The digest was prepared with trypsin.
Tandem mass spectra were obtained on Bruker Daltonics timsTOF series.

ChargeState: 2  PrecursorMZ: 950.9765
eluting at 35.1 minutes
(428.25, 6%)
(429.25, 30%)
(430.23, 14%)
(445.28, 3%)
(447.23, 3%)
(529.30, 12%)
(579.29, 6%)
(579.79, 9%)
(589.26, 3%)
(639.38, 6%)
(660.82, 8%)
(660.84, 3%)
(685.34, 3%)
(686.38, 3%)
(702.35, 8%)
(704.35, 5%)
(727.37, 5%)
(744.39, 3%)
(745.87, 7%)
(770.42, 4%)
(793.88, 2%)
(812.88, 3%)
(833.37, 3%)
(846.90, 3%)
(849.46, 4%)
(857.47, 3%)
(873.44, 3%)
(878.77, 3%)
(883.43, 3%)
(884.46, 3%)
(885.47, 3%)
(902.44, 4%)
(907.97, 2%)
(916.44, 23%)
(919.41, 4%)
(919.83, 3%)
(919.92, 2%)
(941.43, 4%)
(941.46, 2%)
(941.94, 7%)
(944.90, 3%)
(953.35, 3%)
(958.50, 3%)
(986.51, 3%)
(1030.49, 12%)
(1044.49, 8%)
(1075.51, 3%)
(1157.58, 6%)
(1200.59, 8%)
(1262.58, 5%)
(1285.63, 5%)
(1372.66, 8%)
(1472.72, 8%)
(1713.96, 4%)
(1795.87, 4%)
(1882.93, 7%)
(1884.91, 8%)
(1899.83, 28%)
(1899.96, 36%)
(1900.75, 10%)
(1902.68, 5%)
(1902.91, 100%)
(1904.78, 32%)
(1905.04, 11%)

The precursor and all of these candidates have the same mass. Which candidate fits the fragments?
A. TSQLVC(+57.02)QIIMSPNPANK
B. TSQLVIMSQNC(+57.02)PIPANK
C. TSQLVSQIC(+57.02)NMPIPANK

C: TSQLVSQIC(+57.02)NMPIPANK. In terms of matched b and y ions, the counts are 6 for A, 7 for B and 15 for C.

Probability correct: 99%
Marked peaks:
y(4)	429.25
b(4)	430.23
b(5)	529.30
y(10)²⁺	579.29
y(6)	639.38
b(7)	744.39
y(7)	770.42
b(8)	857.47
y(8)	884.46
y(8) isotope	885.47
y(9)	1044.49
y(10)	1157.58
b(11)	1262.58
y(11)	1285.63
y(12)	1372.66
b(13)	1472.72
Probably mixed in: AIMASDLGLNPNSAGSDIR [z=2] - b(6) 589.26, b(7) 702.35, y(9) 916.44, y(10) 1030.49, y(12) 1200.59